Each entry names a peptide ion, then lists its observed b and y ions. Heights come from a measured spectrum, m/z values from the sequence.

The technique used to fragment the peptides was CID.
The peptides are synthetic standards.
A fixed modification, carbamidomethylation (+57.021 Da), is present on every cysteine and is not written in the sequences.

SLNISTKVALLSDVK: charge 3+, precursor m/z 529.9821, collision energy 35
201.123	70	b2
246.181	70	y2
281.166	20	y5^2+
315.166	50	b3
337.708	50	y6^2+
361.208	40	y3
372.716	40	b7^2+
373.226	70	y7^2+
422.761	80	y8^2+
428.250	80	b4
448.240	310	y4
457.769	170	b9^2+
486.808	40	y9^2+
514.311	310	b10^2+
515.282	100	b5
537.332	10	y10^2+
561.324	350	y5
570.853	240	b11^2+
580.848	350	y11^2+
614.369	80	b12^2+
616.330	50	b6
637.390	140	y12^2+
671.882	120	b13^2+
674.408	280	y6
694.411	999	y13^2+
721.417	60	b14^2+
744.425	40	b7
745.445	170	y7
843.493	60	b8
844.514	50	y8
914.531	60	b9
1027.615	30	b10

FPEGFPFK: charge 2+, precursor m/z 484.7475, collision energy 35
245.128	80	b2
294.181	20	y2
374.171	40	b3
391.234	90	y3
411.213	999	y7^2+
431.193	20	b4
538.302	10	y4
578.261	20	b5
595.324	100	y5
675.314	10	b6
724.366	280	y6
821.419	110	y7
822.382	70	b7

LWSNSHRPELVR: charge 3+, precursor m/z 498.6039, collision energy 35
300.171	70	b2
385.238	30	y6^2+
387.203	20	b3
441.222	40	b7^2+
453.767	50	y7^2+
489.749	40	b8^2+
554.305	80	y9^2+
597.821	999	y10^2+
613.367	30	y5
690.860	210	y11^2+

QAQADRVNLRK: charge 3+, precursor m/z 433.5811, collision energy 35
315.208	500	y5^2+
385.201	999	b7^2+
393.259	375	y6^2+
450.772	375	y7^2+
486.291	624	y8^2+
530.341	250	y4
550.320	624	y9^2+
576.815	375	b10^2+
585.839	375	y10^2+
670.327	250	b6

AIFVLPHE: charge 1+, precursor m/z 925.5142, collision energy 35
285.119	100	y2
332.197	60	b3
382.172	999	y3
431.265	140	b4
495.256	100	y4
544.349	90	b5
594.325	70	y5
641.402	50	b6
741.393	110	y6
778.461	120	b7

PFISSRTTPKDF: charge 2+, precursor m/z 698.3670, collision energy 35
245.128	120	b2
358.213	40	b3
409.208	20	y3
445.245	20	b4
494.267	30	b9^2+
506.261	350	y4
519.764	10	y9^2+
532.277	10	b5
558.314	330	b10^2+
576.306	110	y10^2+
607.309	170	y5
615.828	999	b11^2+
649.841	150	y11^2+
688.378	60	b6
789.425	40	b7
864.457	20	y7
890.473	669	b8
951.489	80	y8
987.526	30	b9
1038.521	200	y9
1115.621	40	b10
1151.605	160	y10
1298.674	10	y11

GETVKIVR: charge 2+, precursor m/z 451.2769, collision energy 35
175.119	126	y1
187.071	101	b2
258.145	51	b5^2+
274.187	101	y2
288.119	190	b3
307.721	38	y5^2+
358.245	999	y6^2+
387.187	417	b4
422.766	101	y7^2+
515.282	734	b5
614.435	291	y5
628.366	63	b6
715.482	202	y6
727.435	63	b7

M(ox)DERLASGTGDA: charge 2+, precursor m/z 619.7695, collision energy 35
205.082	30	y2
262.103	90	y3
263.070	110	b2
363.151	60	y4
366.671	10	b6^2+
392.112	150	b3
410.187	10	b7^2+
420.173	170	y5
438.698	20	b8^2+
488.738	20	y10^2+
489.221	509	b9^2+
507.205	539	y6
517.732	70	b10^2+
548.213	100	b4
575.246	999	b11^2+
578.242	190	y7
661.297	180	b5
691.326	40	y8
732.334	939	b6
819.367	420	b7
847.427	200	y9
876.388	150	b8
976.469	90	y10
977.436	410	b9
1034.457	70	b10
1091.496	10	y11

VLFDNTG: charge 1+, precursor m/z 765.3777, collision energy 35
291.130	34	y3
360.228	56	b3
406.157	90	y4
475.255	303	b4
553.225	707	y5
589.298	606	b5
666.309	45	y6
690.346	999	b6